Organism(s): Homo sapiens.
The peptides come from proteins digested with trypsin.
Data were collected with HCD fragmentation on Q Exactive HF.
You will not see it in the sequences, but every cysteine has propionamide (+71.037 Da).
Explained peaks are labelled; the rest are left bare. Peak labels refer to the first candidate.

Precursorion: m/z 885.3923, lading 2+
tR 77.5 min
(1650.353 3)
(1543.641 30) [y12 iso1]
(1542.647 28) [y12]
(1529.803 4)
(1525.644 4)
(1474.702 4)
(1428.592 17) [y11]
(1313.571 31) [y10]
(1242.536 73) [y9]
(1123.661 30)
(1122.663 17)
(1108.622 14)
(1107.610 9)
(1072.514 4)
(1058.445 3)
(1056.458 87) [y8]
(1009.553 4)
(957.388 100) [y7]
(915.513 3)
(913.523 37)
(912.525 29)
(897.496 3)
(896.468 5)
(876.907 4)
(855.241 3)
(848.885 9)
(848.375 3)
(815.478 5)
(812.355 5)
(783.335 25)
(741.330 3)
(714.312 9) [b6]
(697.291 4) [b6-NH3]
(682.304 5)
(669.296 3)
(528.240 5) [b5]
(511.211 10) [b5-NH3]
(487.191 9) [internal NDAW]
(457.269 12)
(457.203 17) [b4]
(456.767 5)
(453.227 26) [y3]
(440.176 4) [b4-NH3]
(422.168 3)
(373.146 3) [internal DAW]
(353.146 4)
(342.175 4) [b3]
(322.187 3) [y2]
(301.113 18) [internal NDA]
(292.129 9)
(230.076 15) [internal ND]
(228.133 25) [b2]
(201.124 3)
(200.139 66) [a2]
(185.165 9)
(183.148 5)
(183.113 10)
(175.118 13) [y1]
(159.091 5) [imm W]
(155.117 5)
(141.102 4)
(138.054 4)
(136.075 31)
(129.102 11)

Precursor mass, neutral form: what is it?
1768.770 Da, found by subtracting 1.00728 from the m/z and multiplying the difference by 2.

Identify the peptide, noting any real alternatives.
NINDAWVCTNDMFR
Estimated confidence: firm, 99%